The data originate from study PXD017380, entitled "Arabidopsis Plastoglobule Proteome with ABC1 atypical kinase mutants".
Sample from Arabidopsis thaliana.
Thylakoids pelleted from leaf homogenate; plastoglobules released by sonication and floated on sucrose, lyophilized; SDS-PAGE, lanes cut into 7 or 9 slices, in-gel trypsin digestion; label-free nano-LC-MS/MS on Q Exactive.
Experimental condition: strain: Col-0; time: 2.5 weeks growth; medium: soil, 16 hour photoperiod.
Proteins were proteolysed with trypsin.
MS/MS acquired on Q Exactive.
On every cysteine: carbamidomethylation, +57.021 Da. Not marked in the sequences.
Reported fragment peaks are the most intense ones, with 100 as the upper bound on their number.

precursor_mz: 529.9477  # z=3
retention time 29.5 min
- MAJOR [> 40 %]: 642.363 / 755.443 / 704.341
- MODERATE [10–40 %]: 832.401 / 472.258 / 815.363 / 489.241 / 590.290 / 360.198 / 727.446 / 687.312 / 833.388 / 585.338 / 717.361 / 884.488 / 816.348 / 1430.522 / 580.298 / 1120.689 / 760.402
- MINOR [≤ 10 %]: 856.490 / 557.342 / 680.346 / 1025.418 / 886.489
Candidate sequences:
- RLDSIGLENTEANR (prob. 90%)
Mods: none; Elemental formula: C64H110N22O25; Calculated monoisotopic mass: 1586.8012 Da; Precursor mass error: +12.6 ppm; Share of listed intensity explained: 78%; Bond coverage: 8 of 13; Residues whose order the peaks leave open: R1-S4, A12-R14
Ion assignments:
* 360.198 = y3
* 472.258 = b4
* 489.241 = y4
* 557.342 = a5
* 585.338 = b5
* 590.290 = y5
* 642.363 = b6
* 687.312 = y6-NH3
* 704.341 = y6
* 727.446 = a7
* 755.443 = b7
* 815.363 = y7-H2O
* 816.348 = y7-NH3
* 833.388 = y7
* 856.490 = a8
* 884.488 = b8